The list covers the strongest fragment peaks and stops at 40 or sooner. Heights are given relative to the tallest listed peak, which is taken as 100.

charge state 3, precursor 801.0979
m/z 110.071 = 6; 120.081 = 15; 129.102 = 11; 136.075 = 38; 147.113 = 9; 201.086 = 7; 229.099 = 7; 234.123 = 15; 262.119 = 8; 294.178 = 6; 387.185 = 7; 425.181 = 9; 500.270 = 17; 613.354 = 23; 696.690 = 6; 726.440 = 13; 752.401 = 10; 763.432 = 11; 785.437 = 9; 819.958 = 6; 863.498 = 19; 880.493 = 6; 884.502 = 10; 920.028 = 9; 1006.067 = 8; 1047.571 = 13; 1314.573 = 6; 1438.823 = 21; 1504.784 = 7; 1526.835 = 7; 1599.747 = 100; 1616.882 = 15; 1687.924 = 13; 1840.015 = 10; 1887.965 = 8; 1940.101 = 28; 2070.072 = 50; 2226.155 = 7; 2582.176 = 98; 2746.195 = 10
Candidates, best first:
* SSSEATLSISPPRPTTLSLDLTK (90%)
Mass error: -1.2 ppm
Intensity explained: 17%
Bond coverage: 7 of 22
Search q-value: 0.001
From protein: Eukaryotic translation initiation factor 2-alpha kinase 3 (EIF2AK3, Q9NZJ5)
Organism: Homo sapiens
Precursor neutral mass: 2400.272 Da
Order not shown by the fragments: S1-E4, S8-I9, P11-T22
Fragment matches: y(1)-H2O 129.10 | y(1) 147.11 | y(14)^2+ 763.43 | y(16)^2+ 863.50 | y(17)^2+ 920.03 | y(19)^2+ 1006.07 | y(13) 1438.82 | y(18) 1940.10

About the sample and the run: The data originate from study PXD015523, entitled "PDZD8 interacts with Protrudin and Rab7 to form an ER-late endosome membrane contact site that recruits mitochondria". Taxon: Homo sapiens. Conditions of this sample: strain: HCT116; material: cells; treatment: DSP crosslinking; extract: immunoprecipitation, on-bead tryptic digest. The proteins had been digested by trypsin. Instrument for these spectra: Q Exactive Plus. The peak lists were processed by MaxQuant, which moves fragments of known charge to their 1+ m/z.